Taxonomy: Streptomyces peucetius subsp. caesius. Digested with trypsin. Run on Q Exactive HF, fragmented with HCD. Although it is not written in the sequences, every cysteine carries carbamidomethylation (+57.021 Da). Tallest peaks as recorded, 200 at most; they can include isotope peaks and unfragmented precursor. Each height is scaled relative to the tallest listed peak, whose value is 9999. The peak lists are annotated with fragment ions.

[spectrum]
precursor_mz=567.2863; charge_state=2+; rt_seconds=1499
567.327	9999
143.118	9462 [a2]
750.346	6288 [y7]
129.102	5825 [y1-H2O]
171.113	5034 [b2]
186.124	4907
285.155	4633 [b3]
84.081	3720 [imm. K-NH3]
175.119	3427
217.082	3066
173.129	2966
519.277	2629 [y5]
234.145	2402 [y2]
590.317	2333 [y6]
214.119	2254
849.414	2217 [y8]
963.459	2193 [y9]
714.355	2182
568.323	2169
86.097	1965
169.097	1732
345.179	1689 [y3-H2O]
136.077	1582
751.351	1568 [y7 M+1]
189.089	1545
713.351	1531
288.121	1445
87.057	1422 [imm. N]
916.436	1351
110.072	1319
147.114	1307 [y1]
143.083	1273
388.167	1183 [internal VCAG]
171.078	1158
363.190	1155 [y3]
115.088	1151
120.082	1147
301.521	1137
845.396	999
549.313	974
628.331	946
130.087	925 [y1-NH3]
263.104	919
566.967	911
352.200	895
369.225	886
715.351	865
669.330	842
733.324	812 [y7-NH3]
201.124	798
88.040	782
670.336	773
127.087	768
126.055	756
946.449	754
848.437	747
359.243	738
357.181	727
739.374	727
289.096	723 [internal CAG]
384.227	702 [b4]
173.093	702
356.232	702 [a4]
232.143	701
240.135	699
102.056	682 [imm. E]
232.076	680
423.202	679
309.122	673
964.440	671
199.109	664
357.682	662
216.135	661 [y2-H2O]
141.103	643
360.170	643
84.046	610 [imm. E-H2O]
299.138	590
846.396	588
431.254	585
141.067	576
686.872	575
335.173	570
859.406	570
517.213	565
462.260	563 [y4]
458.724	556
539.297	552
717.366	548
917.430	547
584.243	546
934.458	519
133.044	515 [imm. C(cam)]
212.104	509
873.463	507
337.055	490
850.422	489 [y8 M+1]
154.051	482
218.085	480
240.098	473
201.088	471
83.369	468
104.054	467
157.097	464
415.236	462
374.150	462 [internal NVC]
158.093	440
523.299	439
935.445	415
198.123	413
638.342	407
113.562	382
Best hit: AVNVCAGVESK
Conf.: near certain, 99%
Mods: only the fixed ones
Mass error: +3.0 ppm
Intensity explained: 42%
Cleavages seen: 9 of 10
Observed mass: 1132.558 Da
Order not fixed by the main ion series: A1-V2